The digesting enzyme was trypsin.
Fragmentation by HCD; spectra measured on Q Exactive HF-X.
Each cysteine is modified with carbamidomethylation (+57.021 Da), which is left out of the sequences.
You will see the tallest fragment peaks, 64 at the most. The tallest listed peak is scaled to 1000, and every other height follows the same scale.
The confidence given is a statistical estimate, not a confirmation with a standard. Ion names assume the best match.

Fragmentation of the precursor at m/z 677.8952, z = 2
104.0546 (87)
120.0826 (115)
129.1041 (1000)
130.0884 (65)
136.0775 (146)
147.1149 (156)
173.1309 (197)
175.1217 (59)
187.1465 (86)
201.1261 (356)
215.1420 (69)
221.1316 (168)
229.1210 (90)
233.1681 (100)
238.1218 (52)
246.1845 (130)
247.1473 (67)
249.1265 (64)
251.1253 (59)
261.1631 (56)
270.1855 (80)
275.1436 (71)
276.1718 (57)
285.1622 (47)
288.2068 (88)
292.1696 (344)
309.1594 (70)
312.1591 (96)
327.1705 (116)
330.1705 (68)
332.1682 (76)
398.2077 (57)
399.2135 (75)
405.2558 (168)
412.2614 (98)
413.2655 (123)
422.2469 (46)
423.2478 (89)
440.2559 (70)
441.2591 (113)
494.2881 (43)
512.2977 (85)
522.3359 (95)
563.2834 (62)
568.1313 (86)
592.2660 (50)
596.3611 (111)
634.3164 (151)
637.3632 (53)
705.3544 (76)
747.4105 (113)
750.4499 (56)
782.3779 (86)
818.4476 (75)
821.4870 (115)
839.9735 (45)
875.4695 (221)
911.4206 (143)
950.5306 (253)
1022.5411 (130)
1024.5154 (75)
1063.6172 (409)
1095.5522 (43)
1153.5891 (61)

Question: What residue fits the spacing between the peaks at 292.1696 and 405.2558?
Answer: The residue mass of leucine or isoleucine (L/I) is 113.0841, which matches the gap of 113.0862.

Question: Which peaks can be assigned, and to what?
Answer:
y(1)-H2O: 129.10
y(9): 1063.62
b(2): 292.17
y(8): 950.53
b(3): 405.26
y(1): 147.11
Imm-Y: 136.08
y(2): 246.18
y(7): 821.49
y(10)++: 596.36
y(4): 522.34
b(2)-NH3: 275.14
y(1)-NH3: 130.09
y(6): 750.45
y(5): 637.36

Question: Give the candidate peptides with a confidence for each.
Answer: YKIEALDYIVK, 0.99
Probably co-isolated: DLTIESYEDLR [z=2] - y(1) 175.12, b(2) 229.12, y(2) 288.21, b(3) 330.17, y(6) 782.38, y(7) 911.42, y(8) 1024.52